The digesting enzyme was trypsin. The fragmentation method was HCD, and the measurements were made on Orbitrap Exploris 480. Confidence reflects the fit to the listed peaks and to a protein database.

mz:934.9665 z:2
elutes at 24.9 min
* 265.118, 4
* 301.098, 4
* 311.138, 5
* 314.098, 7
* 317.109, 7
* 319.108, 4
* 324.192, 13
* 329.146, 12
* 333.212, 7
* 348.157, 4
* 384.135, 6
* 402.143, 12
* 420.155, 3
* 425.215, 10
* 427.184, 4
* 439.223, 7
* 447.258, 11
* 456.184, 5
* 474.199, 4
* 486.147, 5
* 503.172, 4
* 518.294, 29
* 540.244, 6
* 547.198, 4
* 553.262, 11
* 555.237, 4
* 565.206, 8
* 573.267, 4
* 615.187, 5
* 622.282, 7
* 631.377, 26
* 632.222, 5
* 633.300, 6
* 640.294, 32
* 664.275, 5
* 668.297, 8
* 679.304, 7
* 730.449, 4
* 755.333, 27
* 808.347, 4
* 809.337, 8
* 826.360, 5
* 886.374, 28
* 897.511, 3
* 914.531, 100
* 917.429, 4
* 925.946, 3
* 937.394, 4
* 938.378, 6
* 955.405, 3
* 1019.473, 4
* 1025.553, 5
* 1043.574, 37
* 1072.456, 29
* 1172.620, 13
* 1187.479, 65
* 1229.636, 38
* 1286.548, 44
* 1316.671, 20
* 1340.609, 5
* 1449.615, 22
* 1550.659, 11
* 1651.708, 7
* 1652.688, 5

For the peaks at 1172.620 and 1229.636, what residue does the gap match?
Gap of 57.016 observed, consistent with residue mass 57.021 for glycine (G).

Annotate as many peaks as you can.
333.212	y3 +SVK
447.258	y4 +N
518.294	y5 +A
631.377	y6 +I
730.449	y7 +V
914.531	y9 +PS
1043.574	y10 +E
1172.620	y11 +E
1229.636	y12 +G
1316.671	y13 +S
324.192	b3 +(-17.03)-QIV
439.223	b4 +D
553.262	b5 +N
640.294	b6 +S
826.360	b8 +GE
955.405	b9 +E
897.511	y9-NH3
622.282	b6-H2O
679.304	b7-H2O
808.347	b8-H2O
809.337	b8-NH3
937.394	b9-H2O
938.378	b9-NH3
317.109	internal DNS
329.146	internal VDN

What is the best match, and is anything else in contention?
(-17.03)-QIVDNSGEEPSVIANSVK
P(correct): 99%
Likely co-fragmented peptide: GC(+57.02)TTYVDWMSQDSYR (2+, m/z 934.88): b3 319.108, b4 420.155, y3 425.215, y4 540.244, y5 668.297, y6 755.333, y7 886.374, y8 1072.456, y9 1187.479, y10 1286.548, y11 1449.615, y12 1550.659, y13 1651.708